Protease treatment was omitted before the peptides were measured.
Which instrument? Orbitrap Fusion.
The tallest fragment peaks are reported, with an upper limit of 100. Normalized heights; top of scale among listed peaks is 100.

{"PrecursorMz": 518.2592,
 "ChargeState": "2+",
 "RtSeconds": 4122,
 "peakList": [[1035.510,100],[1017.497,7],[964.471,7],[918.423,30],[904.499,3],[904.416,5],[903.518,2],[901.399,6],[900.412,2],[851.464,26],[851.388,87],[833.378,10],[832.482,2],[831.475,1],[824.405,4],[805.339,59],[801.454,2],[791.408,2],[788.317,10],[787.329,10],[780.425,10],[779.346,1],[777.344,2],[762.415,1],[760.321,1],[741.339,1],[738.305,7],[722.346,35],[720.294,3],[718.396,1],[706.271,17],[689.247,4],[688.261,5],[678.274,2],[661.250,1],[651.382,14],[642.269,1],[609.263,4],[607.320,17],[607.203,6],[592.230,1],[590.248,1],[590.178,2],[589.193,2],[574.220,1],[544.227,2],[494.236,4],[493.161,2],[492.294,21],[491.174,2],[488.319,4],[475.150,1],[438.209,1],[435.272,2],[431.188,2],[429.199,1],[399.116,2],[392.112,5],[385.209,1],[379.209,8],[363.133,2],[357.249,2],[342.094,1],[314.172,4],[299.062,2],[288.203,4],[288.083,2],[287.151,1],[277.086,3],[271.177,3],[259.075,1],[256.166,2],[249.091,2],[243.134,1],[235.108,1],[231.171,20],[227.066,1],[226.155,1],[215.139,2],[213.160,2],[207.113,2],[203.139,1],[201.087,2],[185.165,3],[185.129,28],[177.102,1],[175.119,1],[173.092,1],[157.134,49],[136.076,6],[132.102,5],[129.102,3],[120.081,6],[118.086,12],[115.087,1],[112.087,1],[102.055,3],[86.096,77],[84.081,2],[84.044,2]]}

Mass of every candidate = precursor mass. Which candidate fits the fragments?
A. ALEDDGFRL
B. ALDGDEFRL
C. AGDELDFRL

It is A, ALEDDGFRL.

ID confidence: firm
Fragment matches: 1035.51 prec; 851.39 y(7); 86.10 imm. L/I; 157.13 a(2); 722.35 y(6); 185.13 b(2); 492.29 y(4); 607.32 y(5); 833.38 y(7)-H2O; 964.47 y(8); 120.08 imm. F; 904.42 b(8); 132.10 y(1); 288.20 y(2); 314.17 b(3); 271.18 y(2)-NH3; 102.06 imm. E; 435.27 y(3); 215.14 LE-CO internal; 84.04 imm. E-H2O; 288.08 DDG internal; 544.23 b(5); 112.09 imm. R-NH3; 429.20 b(4); 243.13 LE internal
Probably co-isolated: ALAEYSRLL (2+, m/z 518.30): 256.17 b(3); 385.21 b(4); 488.32 y(4); 651.38 y(5); 780.43 y(6); 791.41 b(7); 851.46 y(7)